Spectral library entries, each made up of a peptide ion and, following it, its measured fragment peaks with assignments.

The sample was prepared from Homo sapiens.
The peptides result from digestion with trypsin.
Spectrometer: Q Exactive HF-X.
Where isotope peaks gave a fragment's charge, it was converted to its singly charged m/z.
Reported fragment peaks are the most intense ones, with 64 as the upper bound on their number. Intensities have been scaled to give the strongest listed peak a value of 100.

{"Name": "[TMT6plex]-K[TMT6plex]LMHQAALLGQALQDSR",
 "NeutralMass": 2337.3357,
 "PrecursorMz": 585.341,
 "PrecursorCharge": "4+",
 "mz": [1167.709,1238.746,1096.672,968.613,262.152,985.640,1351.831,831.554,1068.677,874.440,940.618,689.359,101.071,618.322,1754.192,230.171,505.237,1139.715,1210.752,110.071,1323.836,175.119,1411.944,377.179,987.524,700.513,186.088,488.210,257.125,1122.687,587.429,1150.686,1221.724,376.276,158.093,343.255,857.413,803.560,817.419,1105.641,245.125,157.134,315.260,1521.938,800.390,1465.918,214.123,200.103,169.061,244.093,1600.076,799.406,242.150,360.153,672.519,155.082,299.172,112.087,1597.067,120.081,185.129,171.113,271.141,1538.964],
 "intensity": [100,95,91,59,42,27,22,20,19,18,18,15,13,12,11,11,11,11,11,9,8,7,6,6,6,5,5,4,4,4,4,4,4,4,4,3,3,3,3,3,3,3,3,3,2,2,2,2,2,2,2,2,2,2,2,2,2,1,1,1,1,1,1,1],
 "ann": ["b6","b7","b5","b4","y2","","b8","b3","a5","y8","a4","y6","immonium Q","y5","","whole tag","y4","a6","a7","immonium H","a8","y1","","y3","y9","b2","internal GQ","y4-NH3","internal GQA","","b1","b6-NH3","b7-NH3","","y1-NH3","","y8-NH3","a3","y7","","y2-NH3","internal AL-CO","","b10","y7-NH3","","","internal QA","","internal QD","","y7-H2O","internal LQ","y3-NH3","a2","","internal LGQ","immonium R-NH3","","","internal AL","internal LG","internal QAA",""]}
Probability correct: 99%

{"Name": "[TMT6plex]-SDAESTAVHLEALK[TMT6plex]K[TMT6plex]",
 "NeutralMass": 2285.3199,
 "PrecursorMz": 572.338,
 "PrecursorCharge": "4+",
 "mz": [110.071,230.171,1159.785,1046.700,2131.311,1296.845,376.277,891.428,1144.719,917.657,632.310,802.380,755.427,1312.771,987.589,120.081,820.391,136.076,1167.595,947.510,223.156,503.267,1974.180,1227.730,251.151,1002.659,701.331,873.417,432.230,530.278,1149.707,719.343,520.330,991.499,784.370,296.107,1716.111,133.043,501.324,102.055,344.214,1978.199,1449.830,345.198,990.497,670.337,562.357,415.251,1301.849,489.361,1298.770,891.581,727.432,436.785,173.150,587.297,590.409,1005.667,1141.725,835.476,388.240,248.181,458.282,1609.024],
 "intensity": [100,91,75,67,60,53,43,31,31,29,22,21,20,20,19,19,18,18,17,16,14,14,14,13,13,13,13,12,12,12,12,11,11,11,11,11,11,11,10,10,10,10,9,9,9,8,8,8,8,8,8,7,7,7,7,6,6,6,6,6,6,6,6,6],
 "ann": ["immonium H","whole tag","y6","y5","","y7","y1","b7","","y4","b4","b6-H2O","","","","","b6","","","","internal HL-CO","b3","","","internal HL","","b5-H2O","b7-H2O","b2","","","b5","","b8 M+1","","","","","","immonium E","","","","","b8","","","","","","","","","","","","","","","","","","",""]}
Probability correct: 98%

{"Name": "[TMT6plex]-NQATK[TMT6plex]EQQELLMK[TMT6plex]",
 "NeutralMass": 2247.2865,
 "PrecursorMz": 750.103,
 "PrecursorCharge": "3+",
 "mz": [2249.307,230.171,2093.181,1515.821,376.277,2091.176,2074.153,2231.277,507.317,1628.906,630.380,620.402,1741.993,1386.778,344.214,1130.659,733.487,175.119,110.071,173.150,301.208,472.273,1230.723,1488.832,1102.665,629.864,186.153,2020.143,1358.783,543.311,1939.064,155.126,188.160,176.160,158.137,870.528,686.406,862.534,990.591,1001.614,1874.032,136.076,248.181,156.124,799.489,1778.038,973.619,801.461,214.319,1707.001,644.359,973.537,1888.068,414.292,1342.776,1934.049,316.219,306.160,1906.102,101.071,175.157,158.130,433.297,814.556],
 "intensity": [100,63,36,24,20,18,17,17,14,13,13,12,10,8,8,8,7,6,6,6,6,5,5,5,5,4,4,4,4,4,4,4,4,4,4,4,3,3,3,3,3,3,3,3,3,3,3,3,3,3,3,3,3,3,3,3,3,2,2,2,2,2,2,2],
 "ann": ["","whole tag","","b9","y1","","","","y2","b10","","y3","b11","b8","b1","b6","y4","","","","","b2","","","a6","b7++","","","a8","b3","","","","","","","","y5","y6","b5","","","","","","","a5","","","","b4","","y12-NH3","","","","a1","","","immonium Q","","","",""]}
Probability correct: 99%

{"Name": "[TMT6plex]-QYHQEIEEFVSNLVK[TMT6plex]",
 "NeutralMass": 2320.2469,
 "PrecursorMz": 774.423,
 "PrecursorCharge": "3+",
 "mz": [915.455,230.171,376.277,786.412,1286.626,1157.582,120.081,475.346,658.353,110.072,1028.540,1331.818,789.507,136.076,1260.780,175.120,248.182,630.358,887.460,101.071,675.380,521.294,1000.545,588.430,358.230,758.417,183.150,159.092,1269.609,102.055,888.575,702.474,169.098,1132.719,399.152,898.427,173.150,202.083,133.043,155.082,1033.651,329.236,201.124,197.129,1434.699,169.134,212.104,141.103,243.135,258.109,215.140,176.160,1445.904,211.145,386.260,463.309,188.160,159.077,577.354,259.094,1140.559,315.167,313.244,156.124],
 "intensity": [100,85,56,46,38,37,35,34,32,31,28,27,24,23,20,17,16,15,14,14,14,14,14,10,10,9,8,7,7,7,6,6,6,6,6,6,6,6,5,5,5,5,5,5,5,5,4,4,4,4,4,4,4,4,4,4,4,4,4,4,4,4,4,4],
 "ann": ["b5","whole tag","y1","b4","b8","b7","immonium F","y2","b3","immonium H","b6","","y5","immonium Y","","","","a3","a5","immonium Q","","b2","a6","y3","b1","a4","","","b8-NH3","immonium E","y6","y4","","","","b5-NH3","","internal SN","","","","","","","","","","","internal EI","internal QE","internal EI-CO","","","","","","","","","internal EE","b7-NH3","internal SNL","",""]}
Probability correct: 99%